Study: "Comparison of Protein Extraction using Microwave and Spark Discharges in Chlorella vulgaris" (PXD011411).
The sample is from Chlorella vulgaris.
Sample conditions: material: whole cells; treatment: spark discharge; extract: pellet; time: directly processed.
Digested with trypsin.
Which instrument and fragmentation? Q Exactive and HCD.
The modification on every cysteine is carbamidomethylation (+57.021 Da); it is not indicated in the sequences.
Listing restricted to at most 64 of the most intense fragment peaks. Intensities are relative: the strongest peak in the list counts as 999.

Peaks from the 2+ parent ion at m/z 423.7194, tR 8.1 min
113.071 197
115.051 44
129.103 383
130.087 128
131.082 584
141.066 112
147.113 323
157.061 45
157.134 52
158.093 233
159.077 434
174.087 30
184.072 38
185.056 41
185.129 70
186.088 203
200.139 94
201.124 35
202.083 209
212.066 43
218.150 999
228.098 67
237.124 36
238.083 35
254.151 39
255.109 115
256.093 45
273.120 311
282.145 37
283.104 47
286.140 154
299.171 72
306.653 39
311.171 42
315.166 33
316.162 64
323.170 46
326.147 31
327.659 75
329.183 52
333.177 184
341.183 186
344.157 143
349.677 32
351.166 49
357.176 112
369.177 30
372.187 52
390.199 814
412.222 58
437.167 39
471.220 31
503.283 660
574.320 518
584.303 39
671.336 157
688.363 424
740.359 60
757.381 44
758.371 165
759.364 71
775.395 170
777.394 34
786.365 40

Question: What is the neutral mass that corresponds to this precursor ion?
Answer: Evaluating 2 × (m/z − 1.00728) gives 845.424 Da.

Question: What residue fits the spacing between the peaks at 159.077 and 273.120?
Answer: Gap 114.043: asparagine (N), residue mass 114.043.

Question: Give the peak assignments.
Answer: y1 +K = 147.113, y2 +A = 218.150, y3 +D = 333.177, y4 +G = 390.199, y5 +L = 503.283, y6 +A = 574.320, y7 +N = 688.363, y8 +S = 775.395, b2 +AS = 159.077, b3 +N = 273.120, b4 +A = 344.157, y1-H2O = 129.103, y1-NH3 = 130.087, y2-H2O = 200.139, y2-NH3 = 201.124, y3-H2O = 315.166, y4-H2O = 372.187, y7-NH3 = 671.336, y8-H2O = 757.381, y8-NH3 = 758.371, b2-H2O = 141.066, b3-H2O = 255.109, b3-NH3 = 256.093, b4-H2O = 326.147, a2 = 131.082, a4 = 316.162, int AL-CO = 157.134, int NA-CO = 158.093, int SN-CO = 174.087, int SN-H2O = 184.072, int AL = 185.129, int NA = 186.088, int SN = 202.083, int LGD = 286.140, int NAL = 299.171, int ALGD = 357.176

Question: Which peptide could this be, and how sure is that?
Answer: ASNALGDAK
Assignment confidence: confident, 99%

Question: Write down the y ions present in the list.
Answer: y1, y2, y3, y4, y5, y6, y7 and y8.

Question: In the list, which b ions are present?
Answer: b2, b3 and b4.